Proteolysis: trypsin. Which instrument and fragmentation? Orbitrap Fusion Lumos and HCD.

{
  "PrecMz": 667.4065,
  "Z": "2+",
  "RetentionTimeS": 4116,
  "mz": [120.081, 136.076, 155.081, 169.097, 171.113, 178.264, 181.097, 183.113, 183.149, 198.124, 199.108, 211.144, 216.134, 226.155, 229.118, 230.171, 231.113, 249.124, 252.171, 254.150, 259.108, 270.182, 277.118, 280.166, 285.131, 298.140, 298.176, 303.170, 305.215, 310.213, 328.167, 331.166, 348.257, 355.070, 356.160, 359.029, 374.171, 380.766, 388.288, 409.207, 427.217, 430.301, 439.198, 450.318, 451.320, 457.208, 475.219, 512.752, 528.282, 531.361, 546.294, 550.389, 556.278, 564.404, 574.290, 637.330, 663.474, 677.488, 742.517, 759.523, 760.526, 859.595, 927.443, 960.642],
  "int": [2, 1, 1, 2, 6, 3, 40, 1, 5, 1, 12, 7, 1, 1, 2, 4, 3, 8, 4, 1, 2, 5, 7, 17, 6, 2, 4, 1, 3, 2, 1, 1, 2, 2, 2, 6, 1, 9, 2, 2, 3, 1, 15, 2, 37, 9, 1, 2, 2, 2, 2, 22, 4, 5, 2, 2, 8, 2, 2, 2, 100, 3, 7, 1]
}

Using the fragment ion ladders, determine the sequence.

At charge 2+, a precursor m/z of 667.4065 gives a neutral mass of 1332.798 Da.

y ions, from the C-terminus, starting at water plus a proton (19.018):
y1 451.320: +432.302 = K(+304.21)
y2 550.389: +99.069 = V
y3 663.474: +113.085 = L/I
y4 760.526: +97.052 = P
y5 859.595: +99.069 = V
y6 960.642: +101.047 = T
Last y -> MH+ (whole peptide): 373.16 = an open gap

For the b series, read from the N-terminus and start from a proton (1.007):
b2 277.118: +276.111 = perhaps E + F (order unknown)
b3 374.171: +97.053 = P
b4 475.219: +101.048 = T
b5 574.290: +99.071 = V

Partial sequence: {276.111}PTVPLVK[+304.2071]. Leu and Ile weigh the same, so both are written L.

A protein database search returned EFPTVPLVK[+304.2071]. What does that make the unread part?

EF accounts for the 276.111 gap (calc. 276.111).
The whole peptide comes to 1332.798 Da, against 1332.798 measured.

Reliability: secure, 99%
Labelled peaks:
m/z 120.081: imm(F)
m/z 171.113: int PT-28
m/z 181.097: int PT-18
m/z 183.149: int PL-28
m/z 199.108: int PT
m/z 211.144: int PL
m/z 249.124: a2
m/z 259.108: b2-18
m/z 277.118: b2
m/z 280.166: int PTV-18
m/z 298.176: int PTV
m/z 305.215: intact tag
m/z 310.213: int VPL
m/z 356.160: b3-18
m/z 374.171: b3
m/z 380.766: y4^2
m/z 430.301: y5^2
m/z 451.320: y1
m/z 457.208: b4-18
m/z 475.219: b4
m/z 546.294: a5
m/z 550.389: y2
m/z 556.278: b5-18
m/z 574.290: b5
m/z 663.474: y3
m/z 742.517: y4-18
m/z 760.526: y4
m/z 859.595: y5
m/z 960.642: y6